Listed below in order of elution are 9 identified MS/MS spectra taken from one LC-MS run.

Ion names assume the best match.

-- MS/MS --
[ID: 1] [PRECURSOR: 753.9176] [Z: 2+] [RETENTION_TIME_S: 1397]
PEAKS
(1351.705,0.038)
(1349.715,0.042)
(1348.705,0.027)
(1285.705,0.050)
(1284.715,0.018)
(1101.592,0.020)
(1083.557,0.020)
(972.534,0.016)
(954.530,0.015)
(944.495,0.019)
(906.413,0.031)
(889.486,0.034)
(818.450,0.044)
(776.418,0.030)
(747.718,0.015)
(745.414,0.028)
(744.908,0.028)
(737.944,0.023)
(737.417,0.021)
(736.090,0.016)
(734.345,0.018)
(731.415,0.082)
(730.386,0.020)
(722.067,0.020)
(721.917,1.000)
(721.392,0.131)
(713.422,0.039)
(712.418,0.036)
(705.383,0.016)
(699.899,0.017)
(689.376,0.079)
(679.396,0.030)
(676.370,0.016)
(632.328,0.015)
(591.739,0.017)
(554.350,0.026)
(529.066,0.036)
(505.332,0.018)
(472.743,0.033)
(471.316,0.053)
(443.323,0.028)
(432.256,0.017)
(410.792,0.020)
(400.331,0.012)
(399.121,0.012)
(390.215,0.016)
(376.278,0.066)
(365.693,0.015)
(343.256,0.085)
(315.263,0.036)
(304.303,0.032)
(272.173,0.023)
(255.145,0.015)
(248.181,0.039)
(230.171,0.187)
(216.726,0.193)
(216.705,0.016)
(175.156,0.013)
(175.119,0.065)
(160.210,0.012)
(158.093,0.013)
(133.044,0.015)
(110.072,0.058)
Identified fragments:
376.278: y1 +K[+229.1629]
731.415: y4 +PEE
818.450: y5 +S
889.486: y6 +A
343.256: b1 +[+229.1629]-L
471.316: b2 +Q
776.418: b5 +M[+15.9949]AS
554.350: b3-64
712.418: b5-64
315.263: a1
443.323: a2
721.917: prec-64^2
744.908: prec-18^2
745.414: prec-17^2
230.171: intact tag
Likeliest peptide: [+229.1629]-LQM[+15.9949]ASPEEK[+229.1629]
Certainty: 99%
Source protein: PCI domain-containing protein 2 (Pcid2, A0ABK0LYJ9) | Protein positions: 41-49 | Observed mass: 1505.821 Da

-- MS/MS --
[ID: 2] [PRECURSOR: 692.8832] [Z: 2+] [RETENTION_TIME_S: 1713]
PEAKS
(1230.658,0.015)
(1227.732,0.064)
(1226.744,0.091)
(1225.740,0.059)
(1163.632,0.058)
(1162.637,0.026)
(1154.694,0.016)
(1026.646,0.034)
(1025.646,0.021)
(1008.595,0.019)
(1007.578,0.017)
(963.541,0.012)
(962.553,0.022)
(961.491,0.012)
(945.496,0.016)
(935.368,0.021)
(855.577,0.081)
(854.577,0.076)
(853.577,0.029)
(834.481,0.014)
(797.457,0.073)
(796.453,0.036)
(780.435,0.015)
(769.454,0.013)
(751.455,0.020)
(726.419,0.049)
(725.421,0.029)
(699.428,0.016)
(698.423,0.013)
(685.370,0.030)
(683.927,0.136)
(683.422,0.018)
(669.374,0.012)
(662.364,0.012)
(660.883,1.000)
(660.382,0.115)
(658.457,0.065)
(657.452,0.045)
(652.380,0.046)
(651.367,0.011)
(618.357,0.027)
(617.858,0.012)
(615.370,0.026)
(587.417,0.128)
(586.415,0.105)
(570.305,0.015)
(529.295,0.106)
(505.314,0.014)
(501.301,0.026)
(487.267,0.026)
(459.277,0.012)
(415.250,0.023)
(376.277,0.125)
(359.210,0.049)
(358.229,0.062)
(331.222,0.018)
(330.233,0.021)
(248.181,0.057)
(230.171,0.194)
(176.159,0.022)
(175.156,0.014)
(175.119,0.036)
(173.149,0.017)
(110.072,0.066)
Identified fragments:
376.277: y1 +K[+229.1629]
505.314: y2 +E
652.380: y3 +F
751.455: y4 +V
359.210: b1 +[+229.1629]-E
487.267: b2 +Q
834.481: y5-64
570.305: b3-64
669.374: b4-64
459.277: a2
230.171: intact tag
Likeliest peptide: [+229.1629]-EQM[+15.9949]VFEK[+229.1629]
Certainty: 90%
Source protein: Coatomer subunit zeta (Copz2, A0ABK0LAY8) | Protein positions: 121-127 | Observed mass: 1383.752 Da

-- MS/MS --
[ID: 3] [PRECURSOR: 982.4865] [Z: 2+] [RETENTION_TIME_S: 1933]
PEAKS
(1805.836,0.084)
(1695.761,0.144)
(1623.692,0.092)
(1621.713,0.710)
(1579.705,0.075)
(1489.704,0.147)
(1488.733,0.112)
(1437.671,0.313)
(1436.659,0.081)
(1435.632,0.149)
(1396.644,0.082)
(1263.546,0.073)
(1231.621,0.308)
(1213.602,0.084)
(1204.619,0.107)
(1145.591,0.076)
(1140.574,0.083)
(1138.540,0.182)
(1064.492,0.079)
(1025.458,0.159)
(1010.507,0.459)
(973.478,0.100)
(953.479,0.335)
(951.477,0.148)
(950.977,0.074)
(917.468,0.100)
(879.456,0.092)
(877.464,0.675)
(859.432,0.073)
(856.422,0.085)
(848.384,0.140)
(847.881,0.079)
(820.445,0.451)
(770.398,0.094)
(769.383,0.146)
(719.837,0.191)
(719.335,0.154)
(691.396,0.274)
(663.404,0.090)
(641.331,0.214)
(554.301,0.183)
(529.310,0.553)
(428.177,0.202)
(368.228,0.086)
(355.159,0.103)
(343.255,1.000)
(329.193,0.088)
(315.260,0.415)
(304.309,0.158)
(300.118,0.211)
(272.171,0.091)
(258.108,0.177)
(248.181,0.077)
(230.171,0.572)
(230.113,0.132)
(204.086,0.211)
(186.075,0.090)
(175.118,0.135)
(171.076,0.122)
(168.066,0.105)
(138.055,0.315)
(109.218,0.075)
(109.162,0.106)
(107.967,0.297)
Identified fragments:
175.118: y1 +R
529.310: y5
859.432: y8 +SQD
1263.546: y12
1621.713: y16
343.255: b1 +[+229.1629]-L
917.468: b7
1435.632: b12
1579.705: b14 +GS
368.228: y3-17
315.260: a1
973.478: prec-18^2
230.171: intact tag
Likeliest peptide: [+229.1629]-LPSSSSEMGSQDGSPLR
Certainty: 90%
Source protein: Glutathione hydrolase 7 (Ggt7, Q99MZ4) | Protein positions: 70-86 | Observed mass: 1962.958 Da

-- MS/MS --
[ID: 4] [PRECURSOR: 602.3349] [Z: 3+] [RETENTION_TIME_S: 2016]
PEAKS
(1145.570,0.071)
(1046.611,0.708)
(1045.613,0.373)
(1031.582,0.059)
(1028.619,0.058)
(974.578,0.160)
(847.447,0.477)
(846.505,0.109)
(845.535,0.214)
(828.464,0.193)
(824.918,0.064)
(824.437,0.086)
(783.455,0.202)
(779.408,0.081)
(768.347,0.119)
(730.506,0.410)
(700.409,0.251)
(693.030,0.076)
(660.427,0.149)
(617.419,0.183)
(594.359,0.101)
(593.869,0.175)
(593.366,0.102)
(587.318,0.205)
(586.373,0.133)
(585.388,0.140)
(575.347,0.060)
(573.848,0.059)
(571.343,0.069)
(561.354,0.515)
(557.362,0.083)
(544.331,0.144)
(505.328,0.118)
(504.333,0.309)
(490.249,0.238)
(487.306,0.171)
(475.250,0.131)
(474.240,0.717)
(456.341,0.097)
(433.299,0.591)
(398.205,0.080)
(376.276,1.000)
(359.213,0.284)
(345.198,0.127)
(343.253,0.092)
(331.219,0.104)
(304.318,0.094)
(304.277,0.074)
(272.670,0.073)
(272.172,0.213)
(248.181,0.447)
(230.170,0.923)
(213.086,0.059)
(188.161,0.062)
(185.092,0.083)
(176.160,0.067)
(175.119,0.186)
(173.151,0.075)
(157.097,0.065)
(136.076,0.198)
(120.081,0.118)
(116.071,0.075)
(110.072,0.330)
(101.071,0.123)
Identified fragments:
376.276: y1 +K[+229.1629]
433.299: y2 +G
561.354: y3 +Q
660.427: y4 +V
343.253: b1 +[+229.1629]-I
456.341: b2 +L
585.388: b3 +E
847.447: b5 +M[+15.9949]D
1145.570: b8 +PSN
544.331: y3-17
272.670: y3-17^2
398.205: int PSNV
101.071: imm Q
230.170: intact tag
Likeliest peptide: [+229.1629]-ILEM[+15.9949]DPSNVQGK[+229.1629]
Certainty: 99%
Source protein: Protein O-mannosyl-transferase TMTC3 (Tmtc3, A6IG92) | Protein positions: 768-779 | Observed mass: 1803.983 Da

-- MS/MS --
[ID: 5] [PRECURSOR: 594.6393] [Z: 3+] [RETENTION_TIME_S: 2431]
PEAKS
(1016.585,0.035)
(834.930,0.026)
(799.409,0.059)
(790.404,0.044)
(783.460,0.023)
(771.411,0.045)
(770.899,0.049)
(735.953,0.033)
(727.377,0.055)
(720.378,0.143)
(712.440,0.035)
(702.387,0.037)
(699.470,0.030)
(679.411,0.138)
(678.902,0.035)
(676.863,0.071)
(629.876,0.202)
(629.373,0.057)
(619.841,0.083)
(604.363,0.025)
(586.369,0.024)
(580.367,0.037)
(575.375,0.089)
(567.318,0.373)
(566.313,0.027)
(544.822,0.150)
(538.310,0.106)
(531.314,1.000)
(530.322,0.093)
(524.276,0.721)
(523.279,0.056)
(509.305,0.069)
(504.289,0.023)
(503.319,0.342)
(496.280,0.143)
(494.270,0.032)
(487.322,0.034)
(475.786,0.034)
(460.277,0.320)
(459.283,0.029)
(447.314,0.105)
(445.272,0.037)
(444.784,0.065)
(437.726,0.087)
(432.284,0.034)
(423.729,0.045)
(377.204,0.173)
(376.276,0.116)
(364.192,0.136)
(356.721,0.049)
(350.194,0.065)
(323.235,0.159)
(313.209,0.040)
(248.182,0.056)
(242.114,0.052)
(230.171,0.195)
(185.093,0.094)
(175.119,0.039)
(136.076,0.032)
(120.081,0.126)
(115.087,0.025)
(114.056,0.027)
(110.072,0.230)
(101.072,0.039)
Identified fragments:
376.276: y1 +K[+229.1629]
323.235: y3^2 +LR
445.272: y5^2 +ED
538.310: y6^2 +W
619.841: y7^2 +Y
676.863: y8^2 +N
720.378: y9^2 +S
770.899: y10^2 +T
799.409: y11^2 +G
834.930: y12^2 +A
114.056: b1 +[+42.0106]-A
185.093: b2 +A
242.114: b3 +G
790.404: y11-18^2
136.076: imm Y
230.171: intact tag
Likeliest peptide: [+42.0106]-AAGTSNYWEDLRK[+229.1629]
Certainty: 99%
Source protein: Golgi SNAP receptor complex member 1 (Gosr1, Q62931) | Protein positions: 2-14 | Observed mass: 1780.896 Da

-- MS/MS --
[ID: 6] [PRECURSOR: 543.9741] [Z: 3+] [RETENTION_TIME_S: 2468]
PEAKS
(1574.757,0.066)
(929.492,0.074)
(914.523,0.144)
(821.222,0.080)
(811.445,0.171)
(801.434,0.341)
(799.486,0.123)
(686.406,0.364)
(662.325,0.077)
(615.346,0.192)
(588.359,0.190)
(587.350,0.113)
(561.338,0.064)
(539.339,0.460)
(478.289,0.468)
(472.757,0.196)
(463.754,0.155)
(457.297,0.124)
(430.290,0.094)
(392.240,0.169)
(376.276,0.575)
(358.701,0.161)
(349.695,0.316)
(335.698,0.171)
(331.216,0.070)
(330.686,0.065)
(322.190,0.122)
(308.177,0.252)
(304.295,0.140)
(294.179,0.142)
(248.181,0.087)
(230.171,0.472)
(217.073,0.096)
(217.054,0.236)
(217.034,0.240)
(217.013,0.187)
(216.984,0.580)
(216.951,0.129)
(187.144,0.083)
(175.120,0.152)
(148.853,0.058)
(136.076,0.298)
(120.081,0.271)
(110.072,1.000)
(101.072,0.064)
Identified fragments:
376.276: y1 +K[+229.1629]
539.339: y2 +Y
686.406: y3 +F
801.434: y4 +D
914.523: y5 +L
331.216: b1 +[+229.1629]-T
478.289: b2 +F
615.346: b3 +H
308.177: b3^2
358.701: b4^2 +T
472.757: b6^2 +LD
349.695: b4-18^2
463.754: b6-18^2
587.350: a3
110.072: imm H
120.081: imm F
136.076: imm Y
230.171: intact tag
Likeliest peptide: [+229.1629]-TFHTLDFYK[+229.1629]
Certainty: 99%
Source protein: Large ribosomal subunit protein mL38 (Mrpl38, Q5PQN9) | Protein positions: 297-305 | Observed mass: 1628.900 Da

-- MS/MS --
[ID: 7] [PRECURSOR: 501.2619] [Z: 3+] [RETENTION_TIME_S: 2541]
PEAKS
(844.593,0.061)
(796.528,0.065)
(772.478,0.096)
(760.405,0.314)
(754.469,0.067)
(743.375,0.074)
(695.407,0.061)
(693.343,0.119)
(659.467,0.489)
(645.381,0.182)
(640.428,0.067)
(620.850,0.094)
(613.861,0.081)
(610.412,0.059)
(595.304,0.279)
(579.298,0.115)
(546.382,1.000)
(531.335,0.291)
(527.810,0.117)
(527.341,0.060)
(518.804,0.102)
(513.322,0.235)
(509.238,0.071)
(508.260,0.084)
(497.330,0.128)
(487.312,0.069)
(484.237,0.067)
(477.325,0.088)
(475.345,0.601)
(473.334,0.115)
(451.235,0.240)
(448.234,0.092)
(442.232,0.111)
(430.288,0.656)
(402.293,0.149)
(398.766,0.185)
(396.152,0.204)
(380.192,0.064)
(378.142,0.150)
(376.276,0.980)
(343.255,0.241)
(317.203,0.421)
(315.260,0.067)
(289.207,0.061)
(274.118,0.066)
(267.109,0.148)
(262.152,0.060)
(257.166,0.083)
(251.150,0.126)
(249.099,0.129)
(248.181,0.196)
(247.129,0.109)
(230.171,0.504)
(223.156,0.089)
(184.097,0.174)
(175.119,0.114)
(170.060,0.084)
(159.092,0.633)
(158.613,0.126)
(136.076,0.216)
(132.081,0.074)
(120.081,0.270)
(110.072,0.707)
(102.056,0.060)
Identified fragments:
175.119: y1 +R
448.234: y3 +IC[+57.0215]
595.304: y4 +F
508.260: b2 +[+229.1629]-DY
579.298: b3 +A
693.343: b4 +N
317.203: a1
120.081: imm F
136.076: imm Y
230.171: intact tag
Likeliest peptide: [+229.1629]-DYANTLFIC[+57.0215]R
Certainty: 90%
Observed mass: 1500.764 Da
Another precursor seems to contribute: [+229.1629]-SLTNDWEEHLAVK[+229.1629] (4+), giving y1 376.276, b2 430.288, y2 475.345, b3 531.335, y3 546.382, b4 645.381, y4 659.467, b5 760.405, y5 796.528

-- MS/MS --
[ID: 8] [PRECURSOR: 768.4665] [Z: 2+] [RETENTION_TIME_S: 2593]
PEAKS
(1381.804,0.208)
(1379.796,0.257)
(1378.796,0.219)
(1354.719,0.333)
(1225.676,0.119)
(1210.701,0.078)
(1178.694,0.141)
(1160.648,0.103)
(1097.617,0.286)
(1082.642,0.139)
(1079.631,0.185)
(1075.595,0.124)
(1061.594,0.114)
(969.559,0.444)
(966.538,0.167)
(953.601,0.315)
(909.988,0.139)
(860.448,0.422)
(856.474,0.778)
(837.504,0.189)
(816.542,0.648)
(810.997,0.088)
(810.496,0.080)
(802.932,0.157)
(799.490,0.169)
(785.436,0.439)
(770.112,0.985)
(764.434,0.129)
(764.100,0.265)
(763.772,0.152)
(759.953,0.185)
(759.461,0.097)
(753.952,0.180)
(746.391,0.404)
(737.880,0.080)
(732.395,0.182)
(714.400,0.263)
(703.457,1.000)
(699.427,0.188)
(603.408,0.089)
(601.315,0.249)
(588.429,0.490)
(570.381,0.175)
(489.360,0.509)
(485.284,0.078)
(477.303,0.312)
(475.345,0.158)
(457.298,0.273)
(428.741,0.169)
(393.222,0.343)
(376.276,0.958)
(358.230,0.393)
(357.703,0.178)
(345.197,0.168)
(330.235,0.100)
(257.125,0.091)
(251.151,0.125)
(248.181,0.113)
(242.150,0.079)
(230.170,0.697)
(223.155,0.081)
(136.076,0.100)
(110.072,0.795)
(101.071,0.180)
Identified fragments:
376.276: y1 +K[+229.1629]
475.345: y2 +V
603.408: y3 +Q
837.504: y5 +SF
966.538: y6 +E
1079.631: y7 +L
1178.694: y8 +V
358.230: b1 +[+229.1629]-Q
457.298: b2 +V
570.381: b3 +L
699.427: b4 +E
1061.594: b7 +SFQ
1160.648: b8 +V
330.235: a1
759.461: prec-18^2
759.953: prec-17^2
101.071: imm Q
230.170: intact tag
Likeliest peptide: [+229.1629]-QVLESFQVK[+229.1629]
Certainty: 99%
Observed mass: 1534.918 Da

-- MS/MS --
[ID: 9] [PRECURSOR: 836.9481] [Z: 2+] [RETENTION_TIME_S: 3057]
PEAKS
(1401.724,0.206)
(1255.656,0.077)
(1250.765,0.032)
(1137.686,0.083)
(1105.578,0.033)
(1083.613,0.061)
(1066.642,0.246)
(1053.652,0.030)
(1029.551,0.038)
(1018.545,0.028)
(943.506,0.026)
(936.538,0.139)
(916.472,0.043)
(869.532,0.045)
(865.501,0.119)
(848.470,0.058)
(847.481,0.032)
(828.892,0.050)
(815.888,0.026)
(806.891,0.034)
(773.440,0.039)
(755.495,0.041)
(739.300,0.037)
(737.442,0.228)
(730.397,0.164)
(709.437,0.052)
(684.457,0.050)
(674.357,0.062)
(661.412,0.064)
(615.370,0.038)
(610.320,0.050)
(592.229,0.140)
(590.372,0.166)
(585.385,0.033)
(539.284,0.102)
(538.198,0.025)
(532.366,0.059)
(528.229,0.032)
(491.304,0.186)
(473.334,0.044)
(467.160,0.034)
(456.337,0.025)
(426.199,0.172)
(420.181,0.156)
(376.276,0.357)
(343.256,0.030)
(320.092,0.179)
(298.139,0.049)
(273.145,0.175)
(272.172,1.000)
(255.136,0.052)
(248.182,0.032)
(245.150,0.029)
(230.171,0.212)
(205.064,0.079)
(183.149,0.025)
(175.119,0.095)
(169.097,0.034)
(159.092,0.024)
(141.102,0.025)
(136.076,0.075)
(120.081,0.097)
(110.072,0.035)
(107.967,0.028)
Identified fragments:
175.119: y1 +R
272.172: y2 +P
943.506: y8
615.370: b4
730.397: b5 +D
916.472: b6 +W
1029.551: b7 +L
1401.724: b11
159.092: imm W
230.171: intact tag
Likeliest peptide: [+229.1629]-SNLADWLGSLDPR
Certainty: 99%
Source protein: NAD(+) hydrolase SARM1 (Sarm1, D3ZUM2) | Protein positions: 485-497 | Observed mass: 1671.882 Da

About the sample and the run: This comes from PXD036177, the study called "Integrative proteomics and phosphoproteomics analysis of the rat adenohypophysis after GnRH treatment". Sample from Rattus norvegicus. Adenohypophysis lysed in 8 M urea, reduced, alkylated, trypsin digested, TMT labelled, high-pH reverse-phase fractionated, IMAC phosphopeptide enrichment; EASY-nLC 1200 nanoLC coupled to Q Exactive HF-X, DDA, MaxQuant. Sample details: material: adenohypophysis; multiplexed conditions: negative control and GnRH (gonadorelin) treated. The proteins were cleaved with trypsin. Frag. method: HCD.